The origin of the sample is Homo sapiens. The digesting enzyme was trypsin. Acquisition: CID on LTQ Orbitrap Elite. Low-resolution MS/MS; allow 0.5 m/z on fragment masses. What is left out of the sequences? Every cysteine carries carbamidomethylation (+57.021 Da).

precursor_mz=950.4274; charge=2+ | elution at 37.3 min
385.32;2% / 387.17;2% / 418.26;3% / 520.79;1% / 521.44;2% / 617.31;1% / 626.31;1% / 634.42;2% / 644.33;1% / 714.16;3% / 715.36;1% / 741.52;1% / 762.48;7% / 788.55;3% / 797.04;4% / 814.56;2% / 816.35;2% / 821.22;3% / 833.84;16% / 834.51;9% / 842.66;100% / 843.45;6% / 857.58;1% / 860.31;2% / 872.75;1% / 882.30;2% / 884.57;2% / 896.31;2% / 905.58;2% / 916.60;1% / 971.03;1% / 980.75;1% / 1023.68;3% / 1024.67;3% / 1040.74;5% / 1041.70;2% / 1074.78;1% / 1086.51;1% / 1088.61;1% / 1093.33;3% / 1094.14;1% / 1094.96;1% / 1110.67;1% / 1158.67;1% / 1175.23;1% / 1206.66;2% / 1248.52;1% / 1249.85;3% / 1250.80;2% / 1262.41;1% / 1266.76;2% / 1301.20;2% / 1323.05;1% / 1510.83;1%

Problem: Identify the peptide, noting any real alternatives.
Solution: TDCPCPEPELCRPIR
Match confidence: high
Not ruled out: none in contention

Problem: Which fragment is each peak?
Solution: 714.16 is y11++ | 762.48 is y12++ | 833.84 is y13-H2O++ | 842.66 is y13++ | 1023.68 is y8-NH3 | 1040.74 is y8 | 1041.70 is y8 13C | 1249.85 is y10-NH3 | 1250.80 is y10-NH3 13C

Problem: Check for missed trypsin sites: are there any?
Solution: No missed cleavages.

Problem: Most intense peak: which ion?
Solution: You are looking at y13++ at m/z 842.66, which corresponds to the last 13 residues (CPCPEPELCRPIR), charge 2+.

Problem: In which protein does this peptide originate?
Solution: Di-N-acetylchitobiase (CTBS, Q01459), residues 39 to 53.

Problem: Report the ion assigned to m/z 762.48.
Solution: Assignment for m/z 762.48: y12++, i.e. the last 12 residues (PCPEPELCRPIR), charge 2+.